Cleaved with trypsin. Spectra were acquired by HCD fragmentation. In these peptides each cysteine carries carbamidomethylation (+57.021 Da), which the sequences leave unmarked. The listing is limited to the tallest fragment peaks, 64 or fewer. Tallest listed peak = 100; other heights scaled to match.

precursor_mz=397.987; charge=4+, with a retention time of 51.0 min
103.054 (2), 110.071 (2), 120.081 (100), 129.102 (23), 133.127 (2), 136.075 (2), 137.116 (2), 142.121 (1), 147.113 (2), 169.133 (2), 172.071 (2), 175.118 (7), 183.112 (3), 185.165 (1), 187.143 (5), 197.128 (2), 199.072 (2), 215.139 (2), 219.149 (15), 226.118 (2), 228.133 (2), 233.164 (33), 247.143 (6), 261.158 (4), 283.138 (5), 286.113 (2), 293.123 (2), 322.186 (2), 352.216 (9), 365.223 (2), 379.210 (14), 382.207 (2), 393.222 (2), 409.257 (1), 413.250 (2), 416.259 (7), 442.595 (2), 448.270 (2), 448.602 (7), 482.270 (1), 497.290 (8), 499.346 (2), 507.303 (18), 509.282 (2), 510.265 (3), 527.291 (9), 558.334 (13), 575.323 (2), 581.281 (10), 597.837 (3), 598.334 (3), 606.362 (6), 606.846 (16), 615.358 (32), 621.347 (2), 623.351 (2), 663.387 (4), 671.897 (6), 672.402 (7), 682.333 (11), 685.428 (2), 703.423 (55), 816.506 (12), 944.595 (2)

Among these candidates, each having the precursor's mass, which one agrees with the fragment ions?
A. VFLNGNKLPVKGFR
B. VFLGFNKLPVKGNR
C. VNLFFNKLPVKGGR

Answer: A (VFLNGNKLPVKGFR). b and y ion matches: 14 for A, 7 for B and 4 for C.

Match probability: 0.99
Explained peaks: y1 at 175.118; y2 at 322.186; y3 at 379.210; y4 at 507.303; y6 at 703.423; y6 2+ at 352.216; y7 at 816.506; y8 at 944.595; y10 2+ at 558.334; y11 2+ at 615.358; y12 2+ at 671.897; y12 3+ at 448.270; y13 3+ at 497.290; b2 at 247.143; y11-NH3 2+ at 606.846; y12-NH3 2+ at 663.387; a2 at 219.149; internal PV-CO at 169.133; internal NG at 172.071; internal PV at 197.128; internal LN at 228.133; internal FL-CO at 233.164; internal FL at 261.158; internal NGN at 286.113; internal GNKL at 413.250; imm. F at 120.081; y12 2+ isotope at 672.402